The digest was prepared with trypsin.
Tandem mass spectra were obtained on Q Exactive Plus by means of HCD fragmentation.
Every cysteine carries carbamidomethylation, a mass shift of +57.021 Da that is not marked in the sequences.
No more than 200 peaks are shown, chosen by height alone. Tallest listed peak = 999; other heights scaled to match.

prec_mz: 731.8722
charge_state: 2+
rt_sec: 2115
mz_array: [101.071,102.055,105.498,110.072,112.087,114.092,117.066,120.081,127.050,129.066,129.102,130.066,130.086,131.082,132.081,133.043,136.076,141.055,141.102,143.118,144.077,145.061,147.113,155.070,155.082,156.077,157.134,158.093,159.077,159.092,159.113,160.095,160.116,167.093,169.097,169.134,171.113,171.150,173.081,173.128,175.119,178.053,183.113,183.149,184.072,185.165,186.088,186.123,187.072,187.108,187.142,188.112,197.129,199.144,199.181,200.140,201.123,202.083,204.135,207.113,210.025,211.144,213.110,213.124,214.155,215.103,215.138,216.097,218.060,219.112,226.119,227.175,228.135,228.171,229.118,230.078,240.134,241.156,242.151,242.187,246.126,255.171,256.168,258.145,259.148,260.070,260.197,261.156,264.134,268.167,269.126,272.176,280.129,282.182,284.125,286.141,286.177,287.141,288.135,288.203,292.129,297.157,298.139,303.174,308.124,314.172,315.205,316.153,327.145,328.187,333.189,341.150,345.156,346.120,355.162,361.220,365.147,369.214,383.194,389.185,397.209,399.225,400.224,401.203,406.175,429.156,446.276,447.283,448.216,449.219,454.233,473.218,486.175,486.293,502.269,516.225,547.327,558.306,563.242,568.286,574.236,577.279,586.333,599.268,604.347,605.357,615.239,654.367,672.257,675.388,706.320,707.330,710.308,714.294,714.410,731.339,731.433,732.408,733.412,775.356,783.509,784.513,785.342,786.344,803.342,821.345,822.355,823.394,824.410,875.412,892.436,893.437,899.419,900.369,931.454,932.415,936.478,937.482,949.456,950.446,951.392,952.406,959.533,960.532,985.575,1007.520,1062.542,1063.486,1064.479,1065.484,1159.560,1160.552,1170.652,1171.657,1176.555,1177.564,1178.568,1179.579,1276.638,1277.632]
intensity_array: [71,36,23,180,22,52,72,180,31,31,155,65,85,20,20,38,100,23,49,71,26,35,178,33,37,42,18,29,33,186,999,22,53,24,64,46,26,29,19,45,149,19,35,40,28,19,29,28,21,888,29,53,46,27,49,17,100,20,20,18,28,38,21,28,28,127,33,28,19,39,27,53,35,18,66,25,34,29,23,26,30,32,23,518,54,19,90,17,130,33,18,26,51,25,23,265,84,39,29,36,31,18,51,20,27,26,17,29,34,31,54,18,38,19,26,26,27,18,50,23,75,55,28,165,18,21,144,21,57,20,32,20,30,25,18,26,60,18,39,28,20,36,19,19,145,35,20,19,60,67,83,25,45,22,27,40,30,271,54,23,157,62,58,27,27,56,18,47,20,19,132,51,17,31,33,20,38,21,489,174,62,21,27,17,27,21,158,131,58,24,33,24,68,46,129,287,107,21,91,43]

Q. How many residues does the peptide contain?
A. It contains 14 residues.

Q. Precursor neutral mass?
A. M = (m/z − 1.00728) × 2 = 1461.730 Da.

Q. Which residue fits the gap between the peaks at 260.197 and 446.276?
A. The residue mass of tryptophan (W) is 186.079, which matches the gap of 186.079.

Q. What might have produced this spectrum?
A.
1) SVVDLGCGAGTWLK - confident, 99%

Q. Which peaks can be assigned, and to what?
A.
int GA-28	101.071
int GA	129.066
y(1)-18	129.102
y(1)-17	130.086
int GT-28	131.082
imm(C(cam))	133.043
int LG-28	143.118
y(1)	147.113
int GT	159.077
imm(W)	159.092
a(2)	159.113
imm(W) iso1	160.095
a(2) iso1	160.116
b(2)-18	169.097
int LG	171.113
int VV-28	171.150
int GAG	186.088
b(2)	187.108
b(2) iso1	188.112
int VV	199.144
int DL-28	201.123
int VD	215.103
int GC	218.060
int DL	229.118
y(2)-18	242.187
y(2)	260.197
b(3)-18	268.167
int DLG	286.141
b(3)	286.177
int DLG iso1	287.141
int TW	288.135
int VVD	314.172
int GTW-18	327.145
int VDL	328.187
int GTW	345.156
int GCGA	346.120
b(4)-18	383.194
b(4)	401.203
y(3)	446.276
y(3) iso1	447.283
y(4)	547.327
y(5)-18	586.333
y(5)	604.347
y(6)	675.388
y(8)-17	875.412
y(8)	892.436
y(8) iso1	893.437
y(9)-18	931.454
y(9)	949.456
y(10)	1062.542
y(11)-18	1159.560
y(11)	1177.564
y(11) iso1	1178.568
y(11) iso2	1179.579
y(12)	1276.638
y(12) iso1	1277.632

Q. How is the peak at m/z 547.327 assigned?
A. The identity of the m/z 547.327 peak is y(4): the last 4 residues (TWLK), charge 1+.

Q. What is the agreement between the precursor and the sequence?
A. A theoretical m/z of 731.8716 puts the error at +0.9 ppm.

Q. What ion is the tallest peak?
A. What appears at m/z 159.113 is a(2), namely the first 2 residues (SV), charge 1+, minus CO.